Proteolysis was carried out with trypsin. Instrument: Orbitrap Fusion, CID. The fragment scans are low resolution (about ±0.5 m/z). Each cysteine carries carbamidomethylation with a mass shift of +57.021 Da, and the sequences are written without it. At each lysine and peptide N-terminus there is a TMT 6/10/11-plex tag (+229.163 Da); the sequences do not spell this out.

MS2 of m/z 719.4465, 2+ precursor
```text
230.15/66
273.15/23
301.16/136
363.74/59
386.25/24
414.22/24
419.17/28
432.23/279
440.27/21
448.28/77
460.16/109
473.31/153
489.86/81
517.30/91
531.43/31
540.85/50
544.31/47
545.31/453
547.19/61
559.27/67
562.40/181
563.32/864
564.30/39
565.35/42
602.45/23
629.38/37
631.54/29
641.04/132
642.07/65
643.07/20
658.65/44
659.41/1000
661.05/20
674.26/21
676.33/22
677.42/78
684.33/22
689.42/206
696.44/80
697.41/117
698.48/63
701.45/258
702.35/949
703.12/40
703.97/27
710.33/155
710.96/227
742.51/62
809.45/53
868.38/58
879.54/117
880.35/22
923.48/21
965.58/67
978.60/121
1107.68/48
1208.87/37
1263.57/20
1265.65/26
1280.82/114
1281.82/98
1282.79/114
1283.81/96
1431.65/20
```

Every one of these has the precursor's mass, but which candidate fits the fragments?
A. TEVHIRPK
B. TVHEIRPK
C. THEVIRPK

Chosen: A (TEVHIRPK).

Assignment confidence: 90%
Annotated peaks:
  545.31 y7-H2O^2+
  432.23 a2
  710.33 p-H2O^2+
  473.31 y2
  978.60 y6
  879.54 y5
  460.16 b2
  489.86 y6^2+
  696.44 b4
  559.27 b3
  965.58 b6
  742.51 y4
  809.45 b5
  1107.68 y7
  629.38 y3
  531.43 a3
  880.35 y5 isotope
  440.27 y5^2+